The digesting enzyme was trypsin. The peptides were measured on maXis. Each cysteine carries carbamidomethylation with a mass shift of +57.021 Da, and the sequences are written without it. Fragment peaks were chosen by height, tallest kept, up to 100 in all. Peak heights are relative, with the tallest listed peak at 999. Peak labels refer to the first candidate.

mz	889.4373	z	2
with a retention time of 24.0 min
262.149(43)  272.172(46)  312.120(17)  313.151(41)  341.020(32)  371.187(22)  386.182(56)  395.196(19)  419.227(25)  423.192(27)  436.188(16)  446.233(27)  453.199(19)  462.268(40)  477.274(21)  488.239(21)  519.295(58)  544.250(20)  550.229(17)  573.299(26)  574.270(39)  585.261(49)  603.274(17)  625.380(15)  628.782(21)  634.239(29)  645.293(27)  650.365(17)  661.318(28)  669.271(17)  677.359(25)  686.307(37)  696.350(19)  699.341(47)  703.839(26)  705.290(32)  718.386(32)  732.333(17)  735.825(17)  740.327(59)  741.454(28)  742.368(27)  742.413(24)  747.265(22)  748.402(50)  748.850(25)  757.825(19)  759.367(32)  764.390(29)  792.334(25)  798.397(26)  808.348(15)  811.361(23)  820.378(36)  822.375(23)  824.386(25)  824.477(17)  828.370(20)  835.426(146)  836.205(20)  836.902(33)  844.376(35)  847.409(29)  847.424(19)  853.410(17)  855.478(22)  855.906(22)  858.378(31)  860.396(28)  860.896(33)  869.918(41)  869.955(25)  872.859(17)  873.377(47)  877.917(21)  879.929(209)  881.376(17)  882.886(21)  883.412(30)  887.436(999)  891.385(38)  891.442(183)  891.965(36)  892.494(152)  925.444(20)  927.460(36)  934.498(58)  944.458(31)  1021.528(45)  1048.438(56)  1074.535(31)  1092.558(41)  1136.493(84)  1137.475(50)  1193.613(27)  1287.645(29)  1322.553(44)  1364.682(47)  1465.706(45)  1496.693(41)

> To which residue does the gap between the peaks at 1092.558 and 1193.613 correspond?
The match is threonine (T): gap 101.055, residue mass 101.048.

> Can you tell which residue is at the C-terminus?
Arginine (R)

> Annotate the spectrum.
mz,ion
262.149,y2
313.151,b3
462.268,y4
519.295,y5
573.299,y6-NH3
585.261,b6
669.271,b7-NH3
677.359,y7
686.307,b7
740.327,b8-NH3
748.402,y8
835.426,y9
844.376,b9
925.444,b10-H2O
934.498,y10
1021.528,y11
1074.535,y12-H2O
1092.558,y12
1193.613,y13
1364.682,y15
1465.706,y16

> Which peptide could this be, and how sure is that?
PSQTGNTASVSASAGSISR, 99%

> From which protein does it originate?
E3 ubiquitin-protein ligase UPL1 (UPL1, Q8GY23), residues 2278 to 2296 (other genes whose proteins hold it: 9).

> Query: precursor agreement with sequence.
A theoretical m/z of 889.4374 puts the error at -0.1 ppm.

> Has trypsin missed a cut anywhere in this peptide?
There are none.

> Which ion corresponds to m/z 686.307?
The peak at m/z 686.307 is b7: the first 7 residues (PSQTGNT), charge 1+.